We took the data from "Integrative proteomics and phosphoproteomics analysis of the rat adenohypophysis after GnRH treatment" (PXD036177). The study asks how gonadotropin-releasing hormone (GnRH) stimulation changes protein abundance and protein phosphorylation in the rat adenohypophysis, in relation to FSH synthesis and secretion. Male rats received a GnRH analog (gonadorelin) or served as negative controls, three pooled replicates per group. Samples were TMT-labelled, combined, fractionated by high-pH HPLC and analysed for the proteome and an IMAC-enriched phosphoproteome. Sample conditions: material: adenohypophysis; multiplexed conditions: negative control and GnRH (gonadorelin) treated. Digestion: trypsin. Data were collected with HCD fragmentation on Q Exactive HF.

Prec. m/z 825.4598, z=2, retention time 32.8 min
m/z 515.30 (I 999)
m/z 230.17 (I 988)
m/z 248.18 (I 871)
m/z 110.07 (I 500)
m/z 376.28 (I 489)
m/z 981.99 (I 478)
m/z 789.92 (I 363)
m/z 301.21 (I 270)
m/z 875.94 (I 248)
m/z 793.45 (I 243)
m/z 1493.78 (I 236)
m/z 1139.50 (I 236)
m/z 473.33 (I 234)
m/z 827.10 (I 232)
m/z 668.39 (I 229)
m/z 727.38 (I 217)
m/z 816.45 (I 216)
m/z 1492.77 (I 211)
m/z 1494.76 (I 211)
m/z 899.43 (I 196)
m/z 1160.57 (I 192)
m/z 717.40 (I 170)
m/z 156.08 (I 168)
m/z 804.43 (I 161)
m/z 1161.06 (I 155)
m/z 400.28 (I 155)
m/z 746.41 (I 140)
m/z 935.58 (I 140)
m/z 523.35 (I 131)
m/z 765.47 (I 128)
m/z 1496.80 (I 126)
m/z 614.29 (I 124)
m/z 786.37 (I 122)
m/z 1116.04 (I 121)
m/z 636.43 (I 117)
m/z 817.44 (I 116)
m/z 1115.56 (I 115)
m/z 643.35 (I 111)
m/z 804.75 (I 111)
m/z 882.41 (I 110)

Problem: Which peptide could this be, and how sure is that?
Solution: (tmt)-SC(cam)HTAVELFK(tmt)
How sure: 0.99
Alternative assignments: none found

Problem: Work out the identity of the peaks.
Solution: 230.17: intact tag, 110.07: Imm-H, 376.28: y1+, 816.45: precursor-H2O++, 935.58: y6+, 523.35: y2+, 765.47: y4+, 614.29: b3+, 786.37: b5+, 636.43: y3+